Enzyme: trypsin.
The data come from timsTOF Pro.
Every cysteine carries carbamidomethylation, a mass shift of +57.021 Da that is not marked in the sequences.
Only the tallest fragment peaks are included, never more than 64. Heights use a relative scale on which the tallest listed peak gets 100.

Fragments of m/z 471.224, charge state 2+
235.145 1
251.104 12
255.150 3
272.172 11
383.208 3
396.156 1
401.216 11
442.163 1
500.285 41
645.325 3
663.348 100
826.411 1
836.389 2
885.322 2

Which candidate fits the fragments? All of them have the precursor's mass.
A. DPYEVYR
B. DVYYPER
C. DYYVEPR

Chosen: C (DYYVEPR).

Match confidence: 0.99
Peak assignments: 663.35 y5, 500.29 y4, 251.10 a2, 272.17 y2, 401.22 y3, 383.21 y3-18, 826.41 y6, 442.16 b3